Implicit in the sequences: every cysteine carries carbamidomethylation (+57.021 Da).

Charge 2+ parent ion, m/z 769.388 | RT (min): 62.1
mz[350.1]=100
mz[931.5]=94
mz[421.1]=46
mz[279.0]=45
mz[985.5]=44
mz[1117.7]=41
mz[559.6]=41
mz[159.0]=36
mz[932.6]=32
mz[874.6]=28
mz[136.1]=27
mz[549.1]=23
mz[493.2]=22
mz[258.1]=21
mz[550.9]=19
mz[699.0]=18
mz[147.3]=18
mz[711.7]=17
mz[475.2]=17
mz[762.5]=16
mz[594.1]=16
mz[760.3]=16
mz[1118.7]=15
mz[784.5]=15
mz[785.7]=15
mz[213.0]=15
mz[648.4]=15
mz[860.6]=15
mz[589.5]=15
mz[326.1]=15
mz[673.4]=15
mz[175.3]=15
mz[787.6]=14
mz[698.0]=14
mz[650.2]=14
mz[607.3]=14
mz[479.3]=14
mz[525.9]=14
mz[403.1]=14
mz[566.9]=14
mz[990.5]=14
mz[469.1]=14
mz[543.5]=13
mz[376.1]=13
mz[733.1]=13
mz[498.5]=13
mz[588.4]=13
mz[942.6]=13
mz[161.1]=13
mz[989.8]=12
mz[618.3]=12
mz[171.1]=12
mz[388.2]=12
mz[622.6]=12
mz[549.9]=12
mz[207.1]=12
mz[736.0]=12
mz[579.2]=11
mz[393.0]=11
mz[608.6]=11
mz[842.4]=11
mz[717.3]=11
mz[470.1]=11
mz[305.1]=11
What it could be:
1. YDAAWGSAQLSAAVK (prob. 0.99)
Modifications: none | Formula: C69H104N18O22 | Monoisotopic mass: 1536.7573 Da | Bonds covered: 9 of 14 | Protein match: Porin (KEC54_17605, A0A1P8QSD2) | Protein positions: 281-295 | Species: Methylorubrum extorquens
Peak identities: 159.0 is Imm-W, 279.0 is b2, 350.1 is b3, 388.2 is y4, 403.1 is b4-H2O, 421.1 is b4, 475.2 is y5, 559.6 is y11++, 579.2 is a5, 588.4 is y6, 607.3 is b5, 760.3 is p-H2O++, 787.6 is y8, 874.6 is y9, 931.5 is y10, 932.6 is y10 iso1, 1117.7 is y11, 1118.7 is y11 iso1

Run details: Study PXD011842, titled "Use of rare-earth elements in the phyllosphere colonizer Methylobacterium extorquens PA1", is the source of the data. Organism(s): Methylorubrum extorquens PA1. Conditions of this sample: strain: PA1; material: bacterial cells. The digestion used trypsin. The instrument was Orbitrap Fusion, and the fragmentation method was HCD. Fragment masses are of low resolution, good to about 0.5 m/z.